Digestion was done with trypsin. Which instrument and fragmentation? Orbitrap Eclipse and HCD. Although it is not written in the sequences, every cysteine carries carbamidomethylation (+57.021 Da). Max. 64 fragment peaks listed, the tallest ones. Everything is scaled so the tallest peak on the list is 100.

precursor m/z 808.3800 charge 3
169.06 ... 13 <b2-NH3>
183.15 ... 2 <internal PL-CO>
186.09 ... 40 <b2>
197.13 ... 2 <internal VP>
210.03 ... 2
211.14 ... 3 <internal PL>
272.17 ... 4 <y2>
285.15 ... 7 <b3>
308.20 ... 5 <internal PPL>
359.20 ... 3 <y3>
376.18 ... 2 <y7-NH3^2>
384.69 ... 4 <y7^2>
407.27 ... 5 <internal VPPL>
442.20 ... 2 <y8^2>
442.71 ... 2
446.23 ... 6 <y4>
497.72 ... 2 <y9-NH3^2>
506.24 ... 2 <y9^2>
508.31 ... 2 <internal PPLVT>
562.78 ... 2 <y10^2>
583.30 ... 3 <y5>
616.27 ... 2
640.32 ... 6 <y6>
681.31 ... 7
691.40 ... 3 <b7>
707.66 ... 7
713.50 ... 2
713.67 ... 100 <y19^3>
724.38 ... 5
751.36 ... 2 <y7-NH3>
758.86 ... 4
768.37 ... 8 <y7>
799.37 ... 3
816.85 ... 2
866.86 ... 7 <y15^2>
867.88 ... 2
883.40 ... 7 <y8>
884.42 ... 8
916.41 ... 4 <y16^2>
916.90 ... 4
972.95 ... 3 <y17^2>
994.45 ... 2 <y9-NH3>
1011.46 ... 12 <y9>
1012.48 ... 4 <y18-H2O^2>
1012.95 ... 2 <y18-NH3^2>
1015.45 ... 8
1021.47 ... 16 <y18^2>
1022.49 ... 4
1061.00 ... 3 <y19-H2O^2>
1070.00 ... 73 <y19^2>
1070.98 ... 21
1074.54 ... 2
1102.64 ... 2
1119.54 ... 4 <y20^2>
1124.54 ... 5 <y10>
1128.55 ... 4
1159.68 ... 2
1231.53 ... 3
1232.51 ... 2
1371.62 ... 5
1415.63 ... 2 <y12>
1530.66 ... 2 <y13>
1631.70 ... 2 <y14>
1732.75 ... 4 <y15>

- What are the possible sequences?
  GQVPPLVTTDCMIQDQGHSSPR
Certainty: almost certain, 99%
Close rivals: none